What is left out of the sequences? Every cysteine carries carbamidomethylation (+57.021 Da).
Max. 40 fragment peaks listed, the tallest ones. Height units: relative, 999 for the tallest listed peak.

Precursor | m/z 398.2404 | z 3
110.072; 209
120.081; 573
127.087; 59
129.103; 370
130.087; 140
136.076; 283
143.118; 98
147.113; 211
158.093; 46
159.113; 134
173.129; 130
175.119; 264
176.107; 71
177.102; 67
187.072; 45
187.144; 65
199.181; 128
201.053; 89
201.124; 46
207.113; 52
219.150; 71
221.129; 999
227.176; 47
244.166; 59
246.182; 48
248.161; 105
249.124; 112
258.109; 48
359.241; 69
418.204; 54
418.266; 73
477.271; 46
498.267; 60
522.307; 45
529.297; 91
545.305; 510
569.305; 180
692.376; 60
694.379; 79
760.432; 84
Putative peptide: LTGNHITPIVK
Probability: 0.60
Close rivals: something else 0.40
Ion assignments:
y1: 147.113
y2: 246.182
y1-H2O: 129.103
y1-NH3: 130.087
a2: 187.144
a3: 244.166
imm(H): 110.072

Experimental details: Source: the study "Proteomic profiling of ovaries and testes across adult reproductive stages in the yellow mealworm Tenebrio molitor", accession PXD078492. organism=Tenebrio molitor. Experimental condition: material: ovary; time: 1 days post-eclosion. Proteins were digested with trypsin. Mass spectrometer Q Exactive HF, fragmentation HCD.